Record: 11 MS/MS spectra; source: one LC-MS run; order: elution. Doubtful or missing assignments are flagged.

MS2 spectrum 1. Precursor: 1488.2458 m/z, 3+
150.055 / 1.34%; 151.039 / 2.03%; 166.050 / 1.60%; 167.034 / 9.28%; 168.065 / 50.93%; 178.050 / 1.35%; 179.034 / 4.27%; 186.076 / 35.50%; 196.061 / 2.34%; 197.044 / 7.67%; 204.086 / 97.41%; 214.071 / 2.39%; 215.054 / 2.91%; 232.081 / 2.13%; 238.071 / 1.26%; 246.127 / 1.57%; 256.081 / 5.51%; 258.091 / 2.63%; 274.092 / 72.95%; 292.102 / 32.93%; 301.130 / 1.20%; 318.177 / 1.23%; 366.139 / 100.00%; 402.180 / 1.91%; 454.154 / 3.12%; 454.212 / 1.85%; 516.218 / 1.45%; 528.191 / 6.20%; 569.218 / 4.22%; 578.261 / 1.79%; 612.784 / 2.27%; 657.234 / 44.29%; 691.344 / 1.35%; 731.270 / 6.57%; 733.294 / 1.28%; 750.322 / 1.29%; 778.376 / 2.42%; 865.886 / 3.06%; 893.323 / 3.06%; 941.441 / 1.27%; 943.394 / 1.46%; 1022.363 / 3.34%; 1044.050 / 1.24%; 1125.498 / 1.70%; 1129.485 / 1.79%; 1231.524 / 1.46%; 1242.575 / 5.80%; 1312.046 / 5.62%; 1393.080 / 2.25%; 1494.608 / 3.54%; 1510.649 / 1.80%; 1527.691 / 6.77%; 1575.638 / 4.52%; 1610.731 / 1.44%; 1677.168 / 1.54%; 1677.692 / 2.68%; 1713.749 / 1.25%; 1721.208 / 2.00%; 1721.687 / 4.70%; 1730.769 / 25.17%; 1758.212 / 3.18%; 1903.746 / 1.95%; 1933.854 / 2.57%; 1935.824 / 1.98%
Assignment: C[+57.0215]IQAN[+2935.0368]YSLMENGK
Reliability: 0.90
Mass error: -1.6 ppm
Share of listed intensity explained: 80%
Peak identities:
mz,ion
366.14,HexHexNAc oxonium
204.09,HexNAc oxonium
274.09,NeuAc-H2O oxonium
168.07,HexNAc-2H2O oxonium
657.23,HexHexNAcNeuAc oxonium
186.08,HexNAc-H2O oxonium
292.10,NeuAc oxonium
1730.77,Y1
1527.69,Y0
528.19,Hex2HexNAc oxonium
865.89,Y1²⁺
1933.85,Y2
778.38,y7
402.18,b3
578.26,y5
1129.49,Y4²⁺
246.13,a2
691.34,y6
750.32,b6
733.29,b6-NH3
941.44,y8
318.18,y3

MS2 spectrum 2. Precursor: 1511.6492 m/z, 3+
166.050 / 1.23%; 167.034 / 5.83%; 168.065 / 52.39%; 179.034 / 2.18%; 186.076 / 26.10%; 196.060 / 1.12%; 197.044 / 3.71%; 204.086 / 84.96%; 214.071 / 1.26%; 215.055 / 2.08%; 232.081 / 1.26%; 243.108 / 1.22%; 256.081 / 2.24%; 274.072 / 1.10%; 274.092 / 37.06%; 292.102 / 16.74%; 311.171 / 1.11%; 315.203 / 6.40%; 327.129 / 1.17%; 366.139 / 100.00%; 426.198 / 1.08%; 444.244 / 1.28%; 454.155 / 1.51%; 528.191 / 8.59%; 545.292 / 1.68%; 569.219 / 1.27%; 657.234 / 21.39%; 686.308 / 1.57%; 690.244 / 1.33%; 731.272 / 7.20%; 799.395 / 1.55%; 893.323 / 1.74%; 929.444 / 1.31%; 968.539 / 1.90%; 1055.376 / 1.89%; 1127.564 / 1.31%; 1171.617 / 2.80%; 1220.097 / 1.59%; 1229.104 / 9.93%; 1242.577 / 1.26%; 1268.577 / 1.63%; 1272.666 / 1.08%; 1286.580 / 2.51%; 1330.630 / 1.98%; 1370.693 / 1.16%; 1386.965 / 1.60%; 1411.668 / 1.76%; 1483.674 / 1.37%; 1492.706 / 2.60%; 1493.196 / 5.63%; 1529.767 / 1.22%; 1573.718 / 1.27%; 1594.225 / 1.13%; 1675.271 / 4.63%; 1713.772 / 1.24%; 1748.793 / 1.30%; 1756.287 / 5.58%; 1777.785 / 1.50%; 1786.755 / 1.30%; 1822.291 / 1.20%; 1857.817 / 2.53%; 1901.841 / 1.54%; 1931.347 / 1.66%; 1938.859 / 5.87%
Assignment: ADGTVNQIEGEATPVN[+2278.8092]LTEPAK
Reliability: 0.90
Mass error: +0.9 ppm
Share of listed intensity explained: 83%
Peak identities:
mz,ion
366.14,HexHexNAc oxonium
204.09,HexNAc oxonium
168.07,HexNAc-2H2O oxonium
274.09,NeuAc-H2O oxonium
186.08,HexNAc-H2O oxonium
657.23,HexHexNAcNeuAc oxonium
292.10,NeuAc oxonium
1229.10,Y1²⁺
528.19,Hex2HexNAc oxonium
315.20,y3
1493.20,Y4²⁺ isotope
1492.71,Y4²⁺
1286.58,b13
1330.63,Y2²⁺
968.54,y9
1411.67,Y3²⁺
545.29,y5
1268.58,b13-H2O
686.31,b7
799.40,b8
1127.56,Y0²⁺
444.24,y4
1573.72,Y5²⁺
243.11,internal NQ
327.13,b4-H2O
311.17,internal PVN
426.20,b5-H2O

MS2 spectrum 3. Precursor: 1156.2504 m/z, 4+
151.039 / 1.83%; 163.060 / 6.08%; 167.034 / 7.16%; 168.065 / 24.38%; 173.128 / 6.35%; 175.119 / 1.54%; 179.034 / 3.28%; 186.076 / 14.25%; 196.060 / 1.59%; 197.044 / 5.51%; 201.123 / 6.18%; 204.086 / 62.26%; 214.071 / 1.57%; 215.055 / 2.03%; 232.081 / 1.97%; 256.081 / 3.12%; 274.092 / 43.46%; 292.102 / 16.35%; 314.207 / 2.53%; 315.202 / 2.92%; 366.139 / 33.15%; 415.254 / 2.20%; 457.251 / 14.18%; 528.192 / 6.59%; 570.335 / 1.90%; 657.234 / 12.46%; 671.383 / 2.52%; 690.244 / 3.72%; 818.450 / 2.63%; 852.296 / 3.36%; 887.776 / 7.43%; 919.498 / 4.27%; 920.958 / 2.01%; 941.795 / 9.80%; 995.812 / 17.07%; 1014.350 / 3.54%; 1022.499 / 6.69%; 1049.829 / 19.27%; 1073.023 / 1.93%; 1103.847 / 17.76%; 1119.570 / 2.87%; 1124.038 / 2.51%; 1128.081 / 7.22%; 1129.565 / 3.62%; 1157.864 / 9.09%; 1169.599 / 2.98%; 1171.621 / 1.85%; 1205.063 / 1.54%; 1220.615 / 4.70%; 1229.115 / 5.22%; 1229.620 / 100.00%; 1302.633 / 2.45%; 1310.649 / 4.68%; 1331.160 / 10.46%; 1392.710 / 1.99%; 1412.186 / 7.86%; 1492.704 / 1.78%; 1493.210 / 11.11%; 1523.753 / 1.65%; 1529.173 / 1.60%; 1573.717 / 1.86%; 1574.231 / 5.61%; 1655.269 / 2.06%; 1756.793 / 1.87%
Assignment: TVLTPATNHMGNVTFTIPANR carrying about 2367 Da of N-glycan of unsettled composition
Reliability: 0.90
Peak identities:
mz,ion
1229.62,Y1²⁺
204.09,HexNAc oxonium
274.09,NeuAc-H2O oxonium
366.14,HexHexNAc oxonium
168.07,HexNAc-2H2O oxonium
1049.83,Y5³⁺
995.81,Y4³⁺
292.10,NeuAc oxonium
186.08,HexNAc-H2O oxonium
457.25,y4
657.23,HexHexNAcNeuAc oxonium
1493.21,Y4²⁺
1331.16,Y2²⁺
941.80,Y3³⁺
1412.19,Y3²⁺
887.78,Y2³⁺
1128.08,Y0²⁺
528.19,Hex2HexNAc oxonium
173.13,a2
201.12,b2
1574.23,Y5²⁺
919.50,y8
818.45,y7
314.21,b3
671.38,y6
415.25,b4
920.96,y17²⁺
570.34,y5
1171.62,y11-H2O
175.12,y1

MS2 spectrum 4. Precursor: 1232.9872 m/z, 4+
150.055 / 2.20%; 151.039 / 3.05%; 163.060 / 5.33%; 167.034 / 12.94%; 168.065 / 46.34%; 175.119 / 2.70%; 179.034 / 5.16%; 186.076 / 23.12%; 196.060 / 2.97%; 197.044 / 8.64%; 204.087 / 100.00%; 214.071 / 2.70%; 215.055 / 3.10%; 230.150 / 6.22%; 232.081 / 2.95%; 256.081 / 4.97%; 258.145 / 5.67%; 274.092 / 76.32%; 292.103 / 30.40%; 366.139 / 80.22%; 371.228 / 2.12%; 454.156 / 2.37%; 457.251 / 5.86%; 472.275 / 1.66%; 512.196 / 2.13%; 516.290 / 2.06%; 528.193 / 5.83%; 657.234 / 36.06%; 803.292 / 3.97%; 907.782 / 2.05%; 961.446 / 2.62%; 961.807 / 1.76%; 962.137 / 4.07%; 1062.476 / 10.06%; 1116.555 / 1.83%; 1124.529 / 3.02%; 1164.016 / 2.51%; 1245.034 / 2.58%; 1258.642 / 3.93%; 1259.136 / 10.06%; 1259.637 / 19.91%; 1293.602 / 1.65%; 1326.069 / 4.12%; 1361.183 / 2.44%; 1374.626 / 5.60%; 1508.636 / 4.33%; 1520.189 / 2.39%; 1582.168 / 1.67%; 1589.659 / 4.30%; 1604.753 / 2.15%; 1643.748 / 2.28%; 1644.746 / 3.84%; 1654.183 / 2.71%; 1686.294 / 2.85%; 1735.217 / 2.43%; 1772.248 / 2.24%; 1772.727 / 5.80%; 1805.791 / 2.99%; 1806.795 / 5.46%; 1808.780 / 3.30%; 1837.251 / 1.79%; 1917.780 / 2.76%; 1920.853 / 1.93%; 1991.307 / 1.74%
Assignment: no peptide assigned

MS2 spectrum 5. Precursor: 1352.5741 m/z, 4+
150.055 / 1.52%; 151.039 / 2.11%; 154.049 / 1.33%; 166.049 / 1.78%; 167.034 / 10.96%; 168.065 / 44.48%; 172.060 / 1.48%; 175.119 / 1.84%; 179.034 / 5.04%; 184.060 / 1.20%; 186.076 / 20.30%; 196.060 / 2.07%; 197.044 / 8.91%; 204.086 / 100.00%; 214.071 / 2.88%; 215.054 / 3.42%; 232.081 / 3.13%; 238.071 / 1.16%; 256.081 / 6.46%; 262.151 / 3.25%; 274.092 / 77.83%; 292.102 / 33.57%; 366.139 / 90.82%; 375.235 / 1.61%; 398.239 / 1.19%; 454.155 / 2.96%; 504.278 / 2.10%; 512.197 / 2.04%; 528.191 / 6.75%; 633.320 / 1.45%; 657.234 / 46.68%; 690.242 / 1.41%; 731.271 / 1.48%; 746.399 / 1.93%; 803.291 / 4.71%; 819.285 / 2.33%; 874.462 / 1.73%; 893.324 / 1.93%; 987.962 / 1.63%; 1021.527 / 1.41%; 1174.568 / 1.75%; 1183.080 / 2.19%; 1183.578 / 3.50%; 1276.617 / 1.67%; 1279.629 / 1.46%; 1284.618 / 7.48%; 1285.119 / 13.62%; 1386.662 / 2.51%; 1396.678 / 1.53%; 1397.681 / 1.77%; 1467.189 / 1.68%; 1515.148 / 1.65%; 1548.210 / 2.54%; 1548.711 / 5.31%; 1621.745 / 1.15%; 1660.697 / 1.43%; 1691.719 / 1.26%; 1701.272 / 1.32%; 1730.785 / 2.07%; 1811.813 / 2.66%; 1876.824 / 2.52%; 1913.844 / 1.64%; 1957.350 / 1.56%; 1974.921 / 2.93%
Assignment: AALAAFNAQNNGSNFQLEEISR plus an N-glycan near 3042 Da; its composition is open
Reliability: 0.90
Peak identities:
mz,ion
204.09,HexNAc oxonium
366.14,HexHexNAc oxonium
168.07,HexNAc-2H2O oxonium
186.08,HexNAc-H2O oxonium
1285.12,Y1²⁺ isotope
1284.62,Y1²⁺
528.19,Hex2HexNAc oxonium
1548.71,Y4²⁺ isotope
1183.58,Y0²⁺ isotope
262.15,y2
1548.21,Y4²⁺
1183.08,Y0²⁺
504.28,y4
746.40,y6
175.12,y1
874.46,y7
1467.19,Y3²⁺
375.24,y3
1279.63,y11
633.32,y5
1021.53,y8
398.24,b5

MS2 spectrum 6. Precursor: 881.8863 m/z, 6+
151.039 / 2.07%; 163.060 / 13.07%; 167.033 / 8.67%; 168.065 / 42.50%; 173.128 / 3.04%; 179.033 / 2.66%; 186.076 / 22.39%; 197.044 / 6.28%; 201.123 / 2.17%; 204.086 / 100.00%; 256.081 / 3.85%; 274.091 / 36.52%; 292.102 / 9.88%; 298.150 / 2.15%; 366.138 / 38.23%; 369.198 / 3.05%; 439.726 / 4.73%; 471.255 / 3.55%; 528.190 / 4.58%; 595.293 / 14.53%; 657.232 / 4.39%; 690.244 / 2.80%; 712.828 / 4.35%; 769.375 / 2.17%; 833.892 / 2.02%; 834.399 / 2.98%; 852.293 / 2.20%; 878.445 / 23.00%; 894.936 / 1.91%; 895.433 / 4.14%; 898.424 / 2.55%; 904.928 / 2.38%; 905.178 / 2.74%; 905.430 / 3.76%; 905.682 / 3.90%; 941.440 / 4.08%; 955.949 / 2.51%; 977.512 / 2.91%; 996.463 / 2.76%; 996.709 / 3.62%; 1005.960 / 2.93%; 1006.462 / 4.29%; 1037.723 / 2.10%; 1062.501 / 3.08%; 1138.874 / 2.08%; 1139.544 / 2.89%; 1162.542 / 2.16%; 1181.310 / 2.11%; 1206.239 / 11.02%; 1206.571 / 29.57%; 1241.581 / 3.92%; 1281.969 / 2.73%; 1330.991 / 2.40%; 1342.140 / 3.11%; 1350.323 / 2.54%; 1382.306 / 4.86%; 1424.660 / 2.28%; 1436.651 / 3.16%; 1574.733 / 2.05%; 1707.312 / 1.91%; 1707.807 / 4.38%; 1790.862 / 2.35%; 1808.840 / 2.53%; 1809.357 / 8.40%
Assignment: SLGNVNFTVSAEALESQELC[+57.0215]GTEVPSVPEHGR plus an N-glycan near 1873 Da; its composition is open
Reliability: 0.90
Peak identities:
mz,ion
204.09,HexNAc oxonium
168.07,HexNAc-2H2O oxonium
366.14,HexHexNAc oxonium
274.09,NeuAc-H2O oxonium
1206.57,Y1³⁺ isotope
878.45,y8
186.08,HexNAc-H2O oxonium
595.29,y5
1206.24,Y1³⁺
292.10,NeuAc oxonium
1809.36,Y1²⁺ isotope
439.73,y8²⁺
528.19,Hex2HexNAc oxonium
657.23,HexHexNAcNeuAc oxonium
1707.81,Y0²⁺ isotope
712.83,y13²⁺
1006.46,y18²⁺ isotope
941.44,y17²⁺
1241.58,y23²⁺
905.68,Y1⁴⁺ 3rd isotope
905.43,Y1⁴⁺ 2nd isotope
471.26,b5
1062.50,y19²⁺
369.20,y3
173.13,a2
834.40,y15²⁺ isotope
1005.96,y18²⁺
977.51,y9
905.18,Y1⁴⁺ isotope
1808.84,Y1²⁺
904.93,Y1⁴⁺
1424.66,y13
201.12,b2
769.38,y14²⁺
1162.54,y21²⁺
298.15,y5²⁺
833.89,y15²⁺
1707.31,Y0²⁺

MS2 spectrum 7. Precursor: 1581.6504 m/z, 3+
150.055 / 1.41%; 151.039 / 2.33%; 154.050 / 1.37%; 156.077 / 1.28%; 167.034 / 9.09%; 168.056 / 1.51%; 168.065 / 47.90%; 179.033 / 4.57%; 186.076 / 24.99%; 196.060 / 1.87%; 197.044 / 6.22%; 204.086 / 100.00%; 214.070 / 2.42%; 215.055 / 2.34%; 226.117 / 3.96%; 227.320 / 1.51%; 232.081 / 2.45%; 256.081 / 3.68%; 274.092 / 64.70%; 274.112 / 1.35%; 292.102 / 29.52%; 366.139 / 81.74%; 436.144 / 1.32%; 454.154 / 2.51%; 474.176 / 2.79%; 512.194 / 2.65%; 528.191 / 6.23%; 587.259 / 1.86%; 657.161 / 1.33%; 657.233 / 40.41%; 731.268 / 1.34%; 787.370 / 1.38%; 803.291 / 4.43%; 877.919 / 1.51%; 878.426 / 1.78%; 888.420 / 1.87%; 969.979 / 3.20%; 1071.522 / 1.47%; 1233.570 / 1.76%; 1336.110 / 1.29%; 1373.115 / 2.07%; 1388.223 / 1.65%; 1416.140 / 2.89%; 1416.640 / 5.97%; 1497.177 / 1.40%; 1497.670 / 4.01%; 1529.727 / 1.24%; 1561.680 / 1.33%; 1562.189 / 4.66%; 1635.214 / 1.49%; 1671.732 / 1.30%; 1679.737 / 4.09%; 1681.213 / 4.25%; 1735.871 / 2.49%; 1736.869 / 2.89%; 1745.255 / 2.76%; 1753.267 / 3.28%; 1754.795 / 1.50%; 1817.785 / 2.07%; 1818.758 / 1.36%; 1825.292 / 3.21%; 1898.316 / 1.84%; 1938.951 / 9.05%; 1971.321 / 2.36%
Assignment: ALPQPQN[+3007.0580]VTSLLGC[+57.0215]TH
Reliability: 0.90
Mass error: -0.2 ppm
Share of listed intensity explained: 79%
Peak identities:
mz,ion
204.09,HexNAc oxonium
366.14,HexHexNAc oxonium
274.09,NeuAc-H2O oxonium
168.07,HexNAc-2H2O oxonium
657.23,HexHexNAcNeuAc oxonium
292.10,NeuAc oxonium
186.08,HexNAc-H2O oxonium
1938.95,Y1
528.19,Hex2HexNAc oxonium
226.12,internal PQ
969.98,Y1²⁺
1736.87,Y0 isotope
474.18,y4
512.19,HexHexNAcFuc oxonium
1735.87,Y0
888.42,y8
587.26,y5
1233.57,Y4²⁺
1071.52,Y2²⁺
787.37,y7
156.08,y1

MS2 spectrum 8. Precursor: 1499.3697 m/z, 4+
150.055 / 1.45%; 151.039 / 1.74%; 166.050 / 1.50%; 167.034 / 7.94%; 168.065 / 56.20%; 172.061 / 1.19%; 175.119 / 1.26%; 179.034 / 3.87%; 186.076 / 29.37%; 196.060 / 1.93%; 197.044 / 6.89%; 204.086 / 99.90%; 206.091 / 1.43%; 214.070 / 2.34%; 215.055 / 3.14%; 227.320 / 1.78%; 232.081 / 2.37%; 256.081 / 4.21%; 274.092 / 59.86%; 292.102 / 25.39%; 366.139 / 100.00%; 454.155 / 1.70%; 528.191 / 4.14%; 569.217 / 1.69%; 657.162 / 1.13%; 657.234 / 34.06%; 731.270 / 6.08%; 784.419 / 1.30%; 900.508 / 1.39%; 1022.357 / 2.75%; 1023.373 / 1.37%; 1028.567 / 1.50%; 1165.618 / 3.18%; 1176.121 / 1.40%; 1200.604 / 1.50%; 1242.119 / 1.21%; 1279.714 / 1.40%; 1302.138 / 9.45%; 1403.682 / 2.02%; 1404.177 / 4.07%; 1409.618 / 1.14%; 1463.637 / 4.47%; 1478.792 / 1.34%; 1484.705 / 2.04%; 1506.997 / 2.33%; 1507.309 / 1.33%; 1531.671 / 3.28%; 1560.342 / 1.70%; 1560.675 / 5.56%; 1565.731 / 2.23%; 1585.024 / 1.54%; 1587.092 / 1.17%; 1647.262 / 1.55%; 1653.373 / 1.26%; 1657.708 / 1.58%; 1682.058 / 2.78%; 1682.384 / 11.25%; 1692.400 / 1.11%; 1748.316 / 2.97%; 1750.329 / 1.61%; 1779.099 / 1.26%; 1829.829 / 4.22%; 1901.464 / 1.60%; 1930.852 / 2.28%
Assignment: FNLTETSEAEIHQSFQHLLR carrying about 3592 Da of N-glycan of unsettled composition, taking the precursor as the M+2 isotope peak
Reliability: 0.90
Peak identities:
mz,ion
366.14,HexHexNAc oxonium
204.09,HexNAc oxonium
274.09,NeuAc-H2O oxonium
168.07,HexNAc-2H2O oxonium
657.23,HexHexNAcNeuAc oxonium
186.08,HexNAc-H2O oxonium
292.10,NeuAc oxonium
1302.14,Y1²⁺
528.19,Hex2HexNAc oxonium
1404.18,Y2²⁺ isotope
1165.62,y9
1565.73,Y4²⁺
1484.71,Y3²⁺
1403.68,Y2²⁺
1200.60,Y0²⁺
1028.57,y8
900.51,y7
1478.79,y12
175.12,y1

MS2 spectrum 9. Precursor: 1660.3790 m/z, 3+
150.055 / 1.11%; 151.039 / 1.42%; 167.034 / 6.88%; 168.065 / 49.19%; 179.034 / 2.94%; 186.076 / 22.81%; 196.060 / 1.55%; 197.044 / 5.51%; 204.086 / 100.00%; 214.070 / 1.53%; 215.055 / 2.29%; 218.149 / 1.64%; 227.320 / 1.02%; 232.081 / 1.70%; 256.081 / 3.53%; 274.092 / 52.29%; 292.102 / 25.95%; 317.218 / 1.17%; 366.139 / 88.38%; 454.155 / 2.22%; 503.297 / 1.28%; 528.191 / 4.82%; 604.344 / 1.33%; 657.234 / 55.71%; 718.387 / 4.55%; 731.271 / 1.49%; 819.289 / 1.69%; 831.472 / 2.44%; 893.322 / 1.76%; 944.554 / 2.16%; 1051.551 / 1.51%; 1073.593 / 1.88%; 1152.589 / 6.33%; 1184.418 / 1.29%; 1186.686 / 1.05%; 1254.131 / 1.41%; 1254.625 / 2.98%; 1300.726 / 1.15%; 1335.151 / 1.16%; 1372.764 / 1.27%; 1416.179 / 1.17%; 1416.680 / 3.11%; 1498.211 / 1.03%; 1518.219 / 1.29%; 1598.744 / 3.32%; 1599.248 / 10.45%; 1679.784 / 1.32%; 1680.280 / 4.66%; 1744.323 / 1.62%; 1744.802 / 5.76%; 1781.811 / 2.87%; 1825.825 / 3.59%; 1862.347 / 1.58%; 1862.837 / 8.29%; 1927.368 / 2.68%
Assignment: VLSNNSDANLELINTWVAK with an N-glycan of about 2878 Da, composition not settled
Reliability: 0.90
Peak identities:
mz,ion
204.09,HexNAc oxonium
366.14,HexHexNAc oxonium
657.23,HexHexNAcNeuAc oxonium
274.09,NeuAc-H2O oxonium
168.07,HexNAc-2H2O oxonium
292.10,NeuAc oxonium
186.08,HexNAc-H2O oxonium
1152.59,Y1²⁺
528.19,Hex2HexNAc oxonium
718.39,y6
1416.68,Y4²⁺ isotope
1254.63,Y2²⁺ isotope
831.47,y7
944.55,y8
1073.59,y9
218.15,y2
1254.13,Y2²⁺
604.34,y5
503.30,y4
317.22,y3
1416.18,Y4²⁺
1335.15,Y3²⁺
1300.73,y11
1186.69,y10

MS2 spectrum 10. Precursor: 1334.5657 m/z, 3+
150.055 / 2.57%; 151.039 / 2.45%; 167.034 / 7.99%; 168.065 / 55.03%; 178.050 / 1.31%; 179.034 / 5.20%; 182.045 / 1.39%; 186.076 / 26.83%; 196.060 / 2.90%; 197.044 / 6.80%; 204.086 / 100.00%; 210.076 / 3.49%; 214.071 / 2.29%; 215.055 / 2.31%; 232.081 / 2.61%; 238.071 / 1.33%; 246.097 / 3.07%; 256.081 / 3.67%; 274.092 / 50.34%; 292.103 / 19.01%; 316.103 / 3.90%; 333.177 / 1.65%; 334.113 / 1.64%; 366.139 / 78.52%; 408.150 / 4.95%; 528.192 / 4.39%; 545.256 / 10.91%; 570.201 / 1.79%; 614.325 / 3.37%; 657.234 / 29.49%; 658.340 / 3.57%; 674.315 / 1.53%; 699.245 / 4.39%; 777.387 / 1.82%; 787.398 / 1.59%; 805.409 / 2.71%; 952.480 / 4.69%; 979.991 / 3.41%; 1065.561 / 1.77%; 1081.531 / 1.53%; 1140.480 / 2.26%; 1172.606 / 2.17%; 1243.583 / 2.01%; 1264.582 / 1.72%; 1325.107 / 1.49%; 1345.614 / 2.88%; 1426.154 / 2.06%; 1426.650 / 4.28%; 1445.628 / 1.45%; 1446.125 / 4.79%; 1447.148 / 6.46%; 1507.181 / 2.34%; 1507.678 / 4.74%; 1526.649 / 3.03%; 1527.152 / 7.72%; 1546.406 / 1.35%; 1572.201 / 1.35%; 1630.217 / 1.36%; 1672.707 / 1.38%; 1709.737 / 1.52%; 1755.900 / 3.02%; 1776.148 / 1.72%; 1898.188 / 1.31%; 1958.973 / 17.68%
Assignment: YLGN[+2245.7990]ATAIFFLPDEGK
Reliability: 0.90
Mass error: -2.9 ppm
Share of listed intensity explained: 77%
Peak identities:
mz,ion
204.09,HexNAc oxonium
366.14,HexHexNAc oxonium
168.07,HexNAc-2H2O oxonium
274.09,NeuAc-H2O oxonium
657.23,HexHexNAcNeuAc oxonium
186.08,HexNAc-H2O oxonium
292.10,NeuAc oxonium
1958.97,Y1
545.26,y5
952.48,y8
528.19,Hex2HexNAc oxonium
658.34,y6
979.99,Y1²⁺
1755.90,Y0
805.41,y7
1243.58,Y4²⁺
1065.56,y9
333.18,y3
787.40,b8-NH3
1081.53,b10-NH3
674.32,b7-NH3

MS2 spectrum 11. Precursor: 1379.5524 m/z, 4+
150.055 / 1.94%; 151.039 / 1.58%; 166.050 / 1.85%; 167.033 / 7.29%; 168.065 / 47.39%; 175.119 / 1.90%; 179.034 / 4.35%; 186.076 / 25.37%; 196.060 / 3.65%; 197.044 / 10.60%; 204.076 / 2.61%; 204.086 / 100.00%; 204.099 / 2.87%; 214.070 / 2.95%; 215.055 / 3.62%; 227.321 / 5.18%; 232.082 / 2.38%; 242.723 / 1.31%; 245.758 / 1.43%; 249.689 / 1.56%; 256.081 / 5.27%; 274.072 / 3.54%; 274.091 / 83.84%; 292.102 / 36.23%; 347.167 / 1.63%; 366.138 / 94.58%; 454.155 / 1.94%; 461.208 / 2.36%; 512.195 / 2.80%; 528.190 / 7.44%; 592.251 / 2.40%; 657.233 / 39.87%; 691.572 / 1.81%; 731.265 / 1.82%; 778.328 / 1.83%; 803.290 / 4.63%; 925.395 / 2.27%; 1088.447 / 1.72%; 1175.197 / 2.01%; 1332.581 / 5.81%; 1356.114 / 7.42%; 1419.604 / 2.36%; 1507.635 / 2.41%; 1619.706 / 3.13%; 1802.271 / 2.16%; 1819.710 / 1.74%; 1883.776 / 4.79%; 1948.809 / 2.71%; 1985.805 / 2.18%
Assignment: QLEEFLN[+3007.0580]QSSPFYFWMNGDR
Reliability: 0.90
Mass error: +0.2 ppm
Share of listed intensity explained: 84%
Peak identities:
mz,ion
204.09,HexNAc oxonium
366.14,HexHexNAc oxonium
274.09,NeuAc-H2O oxonium
168.07,HexNAc-2H2O oxonium
657.23,HexHexNAcNeuAc oxonium
292.10,NeuAc oxonium
186.08,HexNAc-H2O oxonium
528.19,Hex2HexNAc oxonium
1356.11,Y1²⁺
1332.58,y10
1619.71,Y4²⁺
512.20,HexHexNAcFuc oxonium
592.25,y5
1419.60,y11
461.21,y4
925.40,y7
175.12,y1
778.33,y6
1088.45,y8
347.17,y3

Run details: The sample: material: plasma. Protease: trypsin. The fragmentation method was HCD.